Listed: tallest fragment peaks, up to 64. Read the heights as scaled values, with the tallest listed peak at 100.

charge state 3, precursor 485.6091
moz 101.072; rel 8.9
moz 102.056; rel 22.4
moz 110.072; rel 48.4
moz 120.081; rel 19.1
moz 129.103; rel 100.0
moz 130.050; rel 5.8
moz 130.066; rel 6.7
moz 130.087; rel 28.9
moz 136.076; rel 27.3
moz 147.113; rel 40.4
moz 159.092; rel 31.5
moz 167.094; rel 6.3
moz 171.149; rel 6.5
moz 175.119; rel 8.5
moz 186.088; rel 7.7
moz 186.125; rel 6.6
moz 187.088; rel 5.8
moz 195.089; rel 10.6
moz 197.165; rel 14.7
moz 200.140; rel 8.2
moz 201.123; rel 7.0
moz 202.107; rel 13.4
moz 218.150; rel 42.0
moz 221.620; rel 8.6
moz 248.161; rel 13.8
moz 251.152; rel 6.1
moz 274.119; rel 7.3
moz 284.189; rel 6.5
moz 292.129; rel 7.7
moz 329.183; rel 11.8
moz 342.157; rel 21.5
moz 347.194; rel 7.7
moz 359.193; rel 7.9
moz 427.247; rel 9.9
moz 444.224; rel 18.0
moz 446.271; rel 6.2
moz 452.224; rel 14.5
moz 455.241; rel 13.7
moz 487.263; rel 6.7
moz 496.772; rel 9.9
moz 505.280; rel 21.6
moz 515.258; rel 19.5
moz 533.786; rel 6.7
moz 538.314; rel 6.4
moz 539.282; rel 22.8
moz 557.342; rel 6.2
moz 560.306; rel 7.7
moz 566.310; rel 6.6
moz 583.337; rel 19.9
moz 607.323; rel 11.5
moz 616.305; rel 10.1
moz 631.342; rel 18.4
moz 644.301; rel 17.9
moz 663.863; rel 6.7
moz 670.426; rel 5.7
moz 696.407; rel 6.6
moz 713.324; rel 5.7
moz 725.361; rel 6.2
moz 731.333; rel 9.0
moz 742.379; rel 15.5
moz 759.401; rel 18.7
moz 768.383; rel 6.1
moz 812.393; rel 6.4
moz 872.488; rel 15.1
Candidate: KLFGHIQANVEAK (99%)
PTMs: none
Molecular formula: C66H107N19O18
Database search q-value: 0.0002
Order not shown by the fragments: G4-H5
Identified fragments: 101.07: Imm-Q, 102.06: Imm-E, 110.07: Imm-H, 120.08: Imm-F, 129.10: y(1)-H2O, 130.09: y(1)-NH3, 147.11: y(1), 167.09: internal GH-CO, 186.09: internal AN, 186.13: b(3)-H2O++, 195.09: internal GH, 200.14: y(2)-H2O, 201.12: y(2)-NH3, 218.15: y(2), 251.15: internal HI, 329.18: y(3)-H2O, 342.16: internal FGH, 347.19: y(3), 455.24: internal LFGH, 496.77: b(9)-NH3++, 505.28: b(9)++, 533.79: y(10)++, 560.31: y(5), 566.31: b(5)-NH3, 583.34: b(5), 607.32: y(11)++, 631.34: y(6), 663.86: y(12)++, 742.38: y(7)-NH3, 759.40: y(7), 872.49: y(8)

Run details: Material from Toxoplasma gondii RH was analysed. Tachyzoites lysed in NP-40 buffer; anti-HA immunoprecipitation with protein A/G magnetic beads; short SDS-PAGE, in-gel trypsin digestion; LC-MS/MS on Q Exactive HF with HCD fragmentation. Conditions of this sample: strain: RH TIR1; material: tachyzoites grown in human foreskin fibroblasts; genotype: VMP1 auxin-inducible degron, HA-tagged; treatment: no auxin (IAA); time: 48 h post-infection; extract: anti-HA immunoprecipitate. The enzyme used for digestion was trypsin. Which instrument and fragmentation? Q Exactive HF and HCD.